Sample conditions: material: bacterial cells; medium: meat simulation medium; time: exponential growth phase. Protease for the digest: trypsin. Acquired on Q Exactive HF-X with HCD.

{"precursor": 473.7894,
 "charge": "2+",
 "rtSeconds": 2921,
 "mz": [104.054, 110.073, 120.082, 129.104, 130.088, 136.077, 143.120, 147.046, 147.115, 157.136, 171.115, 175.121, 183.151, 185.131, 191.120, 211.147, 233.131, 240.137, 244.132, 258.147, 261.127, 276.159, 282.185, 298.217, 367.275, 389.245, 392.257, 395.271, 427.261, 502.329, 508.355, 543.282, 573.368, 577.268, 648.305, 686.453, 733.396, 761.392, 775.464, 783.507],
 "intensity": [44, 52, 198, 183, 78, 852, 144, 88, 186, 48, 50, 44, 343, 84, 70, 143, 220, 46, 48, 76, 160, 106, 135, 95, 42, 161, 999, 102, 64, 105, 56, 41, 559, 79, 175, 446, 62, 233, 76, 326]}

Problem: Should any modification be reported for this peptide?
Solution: Modifications to report: none.

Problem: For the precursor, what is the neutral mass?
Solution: The calculation (m/z − 1.00728) × 2 returns 945.564 Da.

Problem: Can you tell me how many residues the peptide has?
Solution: Length: 8 residues.

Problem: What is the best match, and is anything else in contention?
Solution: YPIAILEK [high]

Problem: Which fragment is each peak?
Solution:
129.104: y(1)-H2O
130.088: y(1)-NH3
136.077: immonium Y
147.115: y(1)
157.136: internal IA-CO
183.151: internal PI-CO
185.131: internal IA
211.147: internal PI
233.131: a(2)
258.147: y(2)-H2O
261.127: b(2)
276.159: y(2)
282.185: internal PIA
298.217: internal IAI
389.245: y(3)
392.257: y(7) 2+
395.271: internal PIAI
427.261: internal AILE
502.329: y(4)
508.355: internal PIAIL
573.368: y(5)
686.453: y(6)
783.507: y(7)

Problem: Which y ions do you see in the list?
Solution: y1, y2, y3, y4, y5, y6 and y7.

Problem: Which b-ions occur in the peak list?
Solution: b2.